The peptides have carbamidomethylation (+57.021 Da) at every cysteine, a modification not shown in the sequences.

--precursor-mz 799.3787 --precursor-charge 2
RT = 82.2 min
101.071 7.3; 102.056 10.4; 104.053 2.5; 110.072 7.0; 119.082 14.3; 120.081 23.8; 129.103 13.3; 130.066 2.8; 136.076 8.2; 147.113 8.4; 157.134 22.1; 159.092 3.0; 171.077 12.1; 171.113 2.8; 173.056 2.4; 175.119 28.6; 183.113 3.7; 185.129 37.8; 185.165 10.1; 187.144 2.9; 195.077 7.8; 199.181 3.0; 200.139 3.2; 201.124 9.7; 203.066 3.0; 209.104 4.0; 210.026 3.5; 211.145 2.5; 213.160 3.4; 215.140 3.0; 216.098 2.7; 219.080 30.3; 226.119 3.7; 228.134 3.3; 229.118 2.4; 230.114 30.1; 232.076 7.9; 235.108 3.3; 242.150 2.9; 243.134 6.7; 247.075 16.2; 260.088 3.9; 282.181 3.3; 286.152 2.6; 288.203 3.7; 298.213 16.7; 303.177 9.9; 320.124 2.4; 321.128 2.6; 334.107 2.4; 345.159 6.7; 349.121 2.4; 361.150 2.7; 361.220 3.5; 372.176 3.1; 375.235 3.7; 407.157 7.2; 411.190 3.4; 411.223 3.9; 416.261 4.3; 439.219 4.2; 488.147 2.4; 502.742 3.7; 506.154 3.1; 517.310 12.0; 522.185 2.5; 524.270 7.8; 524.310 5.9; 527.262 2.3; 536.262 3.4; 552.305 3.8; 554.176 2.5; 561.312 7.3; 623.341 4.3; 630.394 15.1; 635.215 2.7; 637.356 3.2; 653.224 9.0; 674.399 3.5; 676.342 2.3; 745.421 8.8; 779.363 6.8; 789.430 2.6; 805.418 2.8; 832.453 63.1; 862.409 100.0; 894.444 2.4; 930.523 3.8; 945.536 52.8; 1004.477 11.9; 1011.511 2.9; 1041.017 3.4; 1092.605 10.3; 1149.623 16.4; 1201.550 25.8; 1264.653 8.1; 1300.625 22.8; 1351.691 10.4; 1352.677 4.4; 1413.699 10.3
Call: DMSDGFISN(+0.98)LTIQR (confidence 0.99)
Modifications: deamidation on N9; Chemical formula: C67H108N18O25S; Theoretical neutral mass: 1596.7454 Da; Precursor error: -1.6 ppm; Intensity explained: 38%; Cleavages seen: 12 of 13; Protein match: Prolyl 4-hydroxylase subunit alpha-1 (P4HA1, P13674); Location: 105-118; Organism: Homo sapiens
Assignments:
imm(Q)	101.071
imm(M)	104.053
imm(F)	120.081
y1	175.119
a2	219.080
b2	247.075
internal SDG	260.088
y2-NH3	286.152
y2	303.177
internal DGF	320.124
b3	334.107
internal SDGF	407.157
y3	416.261
b5-H2O	488.147
b5	506.154
y4	517.310
y5	630.394
b6-H2O	635.215
b6	653.224
y12++	676.342
y6	745.421
y7	832.453
y8	945.536
y9	1092.605
y10	1149.623
y11	1264.653
y12	1351.691

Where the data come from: The sample analysed here came from Homo sapiens. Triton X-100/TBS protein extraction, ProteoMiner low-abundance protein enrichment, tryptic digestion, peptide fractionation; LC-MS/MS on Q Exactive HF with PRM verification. Sample conditions: material: kidney tissue; method: LC-MS/MS, Q Exactive HF. The peptides come from proteins digested with trypsin. The experiment used HCD for fragmentation.